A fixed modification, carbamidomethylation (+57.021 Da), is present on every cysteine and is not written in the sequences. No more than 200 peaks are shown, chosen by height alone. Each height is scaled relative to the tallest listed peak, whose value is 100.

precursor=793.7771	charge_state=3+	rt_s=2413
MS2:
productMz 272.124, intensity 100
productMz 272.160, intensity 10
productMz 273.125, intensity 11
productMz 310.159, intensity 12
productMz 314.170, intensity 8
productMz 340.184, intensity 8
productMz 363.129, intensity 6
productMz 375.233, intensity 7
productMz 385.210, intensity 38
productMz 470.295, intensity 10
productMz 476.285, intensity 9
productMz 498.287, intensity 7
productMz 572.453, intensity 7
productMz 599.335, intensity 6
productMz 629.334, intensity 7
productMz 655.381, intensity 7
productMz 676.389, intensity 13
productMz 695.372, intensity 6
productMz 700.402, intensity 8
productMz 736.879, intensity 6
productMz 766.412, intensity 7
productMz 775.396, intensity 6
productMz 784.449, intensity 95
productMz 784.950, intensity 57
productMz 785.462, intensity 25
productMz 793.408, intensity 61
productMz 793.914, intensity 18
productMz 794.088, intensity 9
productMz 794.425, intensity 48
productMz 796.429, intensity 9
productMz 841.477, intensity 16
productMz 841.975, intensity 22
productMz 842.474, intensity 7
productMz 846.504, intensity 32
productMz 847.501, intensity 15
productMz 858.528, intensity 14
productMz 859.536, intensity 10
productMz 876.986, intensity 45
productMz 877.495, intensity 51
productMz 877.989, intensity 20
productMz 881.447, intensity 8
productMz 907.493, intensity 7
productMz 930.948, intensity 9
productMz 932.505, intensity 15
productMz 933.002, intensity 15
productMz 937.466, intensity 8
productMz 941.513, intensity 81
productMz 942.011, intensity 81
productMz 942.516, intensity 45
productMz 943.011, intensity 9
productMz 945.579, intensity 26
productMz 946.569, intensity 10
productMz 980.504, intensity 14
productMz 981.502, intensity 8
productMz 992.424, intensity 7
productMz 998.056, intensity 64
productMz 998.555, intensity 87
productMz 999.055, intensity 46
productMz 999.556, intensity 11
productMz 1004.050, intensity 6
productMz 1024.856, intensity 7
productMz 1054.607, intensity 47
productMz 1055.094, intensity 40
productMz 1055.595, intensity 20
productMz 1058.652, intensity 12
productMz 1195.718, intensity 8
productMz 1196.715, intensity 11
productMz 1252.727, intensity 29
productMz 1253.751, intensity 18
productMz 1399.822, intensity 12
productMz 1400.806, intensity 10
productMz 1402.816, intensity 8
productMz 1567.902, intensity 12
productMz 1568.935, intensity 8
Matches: {"DGVLLEANPAFGHLVGLSLTSLR": "90%"}
Mods: none
Formula: C107H175N29O32
Theoretical neutral mass: 2378.2958 Da
Mass error: +5.7 ppm
Matched intensity: 72%
Backbone bonds with an ion: 15 of 22
Precursor neutral mass: 2378.309 Da
Labelled peaks: 272.124 (b_3), 273.125 (b_3 iso1), 314.170 (int(LEA)), 375.233 (y_3), 385.210 (b_4), 470.295 (a_5), 476.285 (y_4), 498.287 (b_5), 676.389 (y_6), 700.402 (y_13++), 784.449 (y_15++), 784.950 (y_15++ iso1), 841.477 (y_16++), 841.975 (y_16++ iso1), 842.474 (y_16++ iso2), 846.504 (y_8), 847.501 (y_8 iso1), 876.986 (y_17++), 877.495 (y_17++ iso1), 932.505 (y_18-H2O++), 933.002 (y_18-H2O++ iso1), 941.513 (y_18++), 942.011 (y_18++ iso1), 942.516 (y_18++ iso2), 943.011 (y_18++ iso3), 945.579 (y_9), 980.504 (b_10), 981.502 (b_10 iso1), 998.056 (y_19++), 998.555 (y_19++ iso1), 999.055 (y_19++ iso2), 999.556 (y_19++ iso3), 1054.607 (y_20++), 1058.652 (y_10), 1195.718 (y_11), 1196.715 (y_11 iso1), 1252.727 (y_12), 1399.822 (y_13), 1567.902 (y_15)

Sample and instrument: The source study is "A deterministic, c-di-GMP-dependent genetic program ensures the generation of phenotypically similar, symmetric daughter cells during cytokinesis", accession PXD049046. Taxon: Myxococcus xanthus. Sample details: material: cells; treatment: biotin 100 µM and cephalexin 35 µg/ml; time: 4 h; medium: 1% CTT liquid medium; extract: streptavidin enrichment of biotinylated proteins, on-bead tryptic digest. Digestion: trypsin. Tandem mass spectra were obtained on Orbitrap Exploris 480 by means of HCD fragmentation.